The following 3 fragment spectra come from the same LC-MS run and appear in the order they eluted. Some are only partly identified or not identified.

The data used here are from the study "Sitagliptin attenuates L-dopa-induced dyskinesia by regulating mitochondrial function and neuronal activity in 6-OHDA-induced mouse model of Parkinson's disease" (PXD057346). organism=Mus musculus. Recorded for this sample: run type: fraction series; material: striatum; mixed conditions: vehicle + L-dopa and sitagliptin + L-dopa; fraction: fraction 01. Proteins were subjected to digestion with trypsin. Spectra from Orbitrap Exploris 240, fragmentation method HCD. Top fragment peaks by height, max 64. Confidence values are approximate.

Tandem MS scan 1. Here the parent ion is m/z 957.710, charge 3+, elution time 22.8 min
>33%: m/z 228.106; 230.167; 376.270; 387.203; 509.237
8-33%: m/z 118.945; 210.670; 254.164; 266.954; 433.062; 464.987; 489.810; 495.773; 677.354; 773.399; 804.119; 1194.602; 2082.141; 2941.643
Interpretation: [+229.1629]-RSANDEDEDDDDDDDDQGEDK[+229.1629]
How sure: 0.60
Also possible: nothing close
Fragment matches: y1 (376.27), b5^2+ (387.20), whole tag (230.17), b7^2+ (509.24), b5 (773.40), y4 (677.35)

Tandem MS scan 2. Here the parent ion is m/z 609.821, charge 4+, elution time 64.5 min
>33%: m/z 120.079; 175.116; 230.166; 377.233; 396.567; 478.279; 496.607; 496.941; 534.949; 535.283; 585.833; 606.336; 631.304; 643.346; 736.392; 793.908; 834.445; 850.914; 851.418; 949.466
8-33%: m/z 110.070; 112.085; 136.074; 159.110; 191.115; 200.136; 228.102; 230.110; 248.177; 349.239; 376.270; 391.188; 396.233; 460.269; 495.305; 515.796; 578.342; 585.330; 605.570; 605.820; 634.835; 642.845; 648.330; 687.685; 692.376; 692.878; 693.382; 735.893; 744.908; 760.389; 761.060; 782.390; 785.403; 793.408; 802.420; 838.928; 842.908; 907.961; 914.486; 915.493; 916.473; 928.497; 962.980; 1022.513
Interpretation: [+229.1629]-FTQLDDSVDRVGLITRSER
How sure: 0.95
Also possible: nothing close
Fragment matches: b3 (606.34), immonium F (120.08), y1 (175.12), whole tag (230.17), y15-NH3^2+ 13C (851.42), b2 (478.28), y13^3+ (496.61), b6 (949.47), y10^3+ 13C (396.57), b1 (377.23), y15-NH3^2+ (850.91), b5 (834.45), y14^3+ (534.95), y13-NH3^2+ 13C (736.39), y5-NH3 (631.30), a3 (578.34), y9^2+ (515.80), y11-NH3^2+ (642.85), y10^3+ (396.23), y13-NH3^2+ (735.89), p-NH3^4+ (605.57), p-NH3^4+ 13C (605.82), immonium R-NH3 (112.09), a1 (349.24), y3 (391.19), y5 (648.33), y10-NH3^2+ (585.33), y14-NH3^2+ (793.41), y12-NH3^2+ 13C2 (693.38), y12-NH3^2+ 13C (692.88), y8-NH3 13C (915.49), int. TQ (230.11), y8-NH3 (914.49), b2-H2O (460.27), y12-NH3^2+ (692.38)

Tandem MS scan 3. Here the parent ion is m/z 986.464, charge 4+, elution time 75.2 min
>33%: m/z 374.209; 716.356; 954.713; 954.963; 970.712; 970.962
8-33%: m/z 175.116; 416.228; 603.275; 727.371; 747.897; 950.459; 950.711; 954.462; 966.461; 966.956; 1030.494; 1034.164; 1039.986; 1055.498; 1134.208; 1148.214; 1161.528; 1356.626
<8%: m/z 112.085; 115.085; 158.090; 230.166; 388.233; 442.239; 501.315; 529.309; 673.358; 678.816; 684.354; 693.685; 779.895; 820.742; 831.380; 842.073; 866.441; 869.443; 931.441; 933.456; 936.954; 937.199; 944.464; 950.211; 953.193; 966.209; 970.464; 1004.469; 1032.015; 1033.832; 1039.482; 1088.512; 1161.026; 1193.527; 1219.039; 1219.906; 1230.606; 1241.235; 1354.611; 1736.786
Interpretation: [+229.1629]-ADLM[+15.9949]DRLQAALDNEAGGRPAM[+15.9949]EPGNGSLDLGGDAAGR
How sure: 0.90
Also possible: nothing close
Fragment matches: y8 (716.36), y4 (374.21), y15 (1356.63), b2 (416.23), y7 (603.28), b5-CH4SO (727.37), y1 (175.12), y9 (831.38), a2 (388.23), b12^2+ (779.90), whole tag (230.17), y12 (1088.51), b15^2+ (936.95), y10 (944.46), p-CH4SO^4+ (970.46), a3 (501.32), b3 (529.31), immonium R-NH3 (112.09), y19-CH4SO (1736.79), y15^2+ (678.82), y1-NH3 (158.09)